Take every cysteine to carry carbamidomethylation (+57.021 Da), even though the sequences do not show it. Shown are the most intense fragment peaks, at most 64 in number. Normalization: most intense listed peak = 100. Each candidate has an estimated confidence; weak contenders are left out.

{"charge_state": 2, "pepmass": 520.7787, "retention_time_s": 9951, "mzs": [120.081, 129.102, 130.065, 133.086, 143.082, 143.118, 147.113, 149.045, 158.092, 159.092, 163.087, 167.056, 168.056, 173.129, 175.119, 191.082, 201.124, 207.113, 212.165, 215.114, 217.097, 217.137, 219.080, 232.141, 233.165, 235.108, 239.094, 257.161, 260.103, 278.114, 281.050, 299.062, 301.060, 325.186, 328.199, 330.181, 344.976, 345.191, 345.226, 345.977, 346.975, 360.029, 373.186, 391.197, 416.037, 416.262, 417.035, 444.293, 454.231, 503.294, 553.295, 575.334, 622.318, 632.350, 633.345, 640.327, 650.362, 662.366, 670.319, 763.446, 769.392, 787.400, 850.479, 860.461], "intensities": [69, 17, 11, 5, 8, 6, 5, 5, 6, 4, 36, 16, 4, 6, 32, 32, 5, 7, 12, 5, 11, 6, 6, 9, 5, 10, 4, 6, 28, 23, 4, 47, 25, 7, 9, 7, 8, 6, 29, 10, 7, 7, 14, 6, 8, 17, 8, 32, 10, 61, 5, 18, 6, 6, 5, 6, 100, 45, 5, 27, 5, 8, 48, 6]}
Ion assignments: 650.362 (y6), 120.081 (F immonium), 503.294 (y5), 850.479 (y8), 163.087 (a1), 175.119 (y1), 191.082 (b1), 345.226 (y3), 260.103 (b2-H2O), 763.446 (y7), 278.114 (b2), 416.262 (y4), 373.186 (b3-H2O), 217.097 (FS-H2O internal), 235.108 (FS internal), 328.199 (y3-NH3), 143.082 (AA internal), 207.113 (FS-CO internal), 257.161 (y2-NH3), 158.092 (y1-NH3), 632.350 (y6-H2O), 173.129 (SL-CO internal), 391.197 (b3), 201.124 (SL internal)
Call: (+43.01)-FSLFSAAVR
Estimated probability: 0.99
Molecular formula: C48H73N13O13 | Precursor mass error: -2.1 ppm | Intensity explained: 59% | Measured neutral mass: 1039.543 Da

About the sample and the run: Source species: Homo sapiens. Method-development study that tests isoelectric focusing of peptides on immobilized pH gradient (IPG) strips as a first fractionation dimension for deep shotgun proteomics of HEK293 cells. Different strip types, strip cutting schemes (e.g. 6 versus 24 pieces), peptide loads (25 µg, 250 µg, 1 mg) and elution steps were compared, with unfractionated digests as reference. Enzyme: trypsin. Tandem mass spectra were obtained by HCD.